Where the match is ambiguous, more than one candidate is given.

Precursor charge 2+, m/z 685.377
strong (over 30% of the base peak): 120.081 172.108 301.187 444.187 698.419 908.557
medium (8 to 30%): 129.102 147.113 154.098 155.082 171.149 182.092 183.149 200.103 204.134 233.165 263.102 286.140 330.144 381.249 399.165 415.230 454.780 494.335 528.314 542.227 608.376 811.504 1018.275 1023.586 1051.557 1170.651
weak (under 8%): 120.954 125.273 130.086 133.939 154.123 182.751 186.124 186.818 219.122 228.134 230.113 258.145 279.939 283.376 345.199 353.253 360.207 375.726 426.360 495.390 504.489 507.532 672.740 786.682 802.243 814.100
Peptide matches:
1. QAFDPLGLLNPGK (prob. 0.99)
Modifications: none
Intensity explained: 78%
Backbone bonds with an ion: 10 of 12
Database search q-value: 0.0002
Species: Candidatus Thiodictyon
Stretches of unproven order: Q1-A2, G7-L8
Fragment matches: 301.187 is y(3) | 908.557 is y(9) | 120.081 is imm(F) | 698.419 is y(7) | 444.187 is b(4)-H2O | 172.108 is a(2) | 155.082 is internal PG | 182.092 is b(2)-H2O | 415.230 is y(4) | 454.780 is y(9)(2+) | 200.103 is b(2) | 1170.651 is y(11) | 528.314 is y(5) | 494.335 is internal PLGLL | 263.102 is internal FD | 381.249 is internal PLGL | 204.134 is y(2) | 1051.557 is b(10)-H2O | 542.227 is b(5)-NH3 | 147.113 is y(1) | 608.376 is internal PLGLLN | 811.504 is y(8) | 1023.586 is y(10) | 330.144 is b(3)-NH3 | 129.102 is y(1)-H2O | 228.134 is internal LN | 130.086 is y(1)-NH3 | 186.124 is y(2)-H2O

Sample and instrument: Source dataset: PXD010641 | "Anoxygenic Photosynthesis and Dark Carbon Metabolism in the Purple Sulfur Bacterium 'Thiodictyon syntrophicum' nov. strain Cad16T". organism=Candidatus Thiodictyon syntrophicum str. Cad16. Conditions of this sample: strain: Cad16T; genome: GCA_002813775.1; material: cells from in situ dialysis bag culture; medium: autotrophic Pfennig's medium II; setting: Lake Cadagno chemocline, in situ. Digestion was done with trypsin. Fragmentation by HCD; spectra measured on Q Exactive.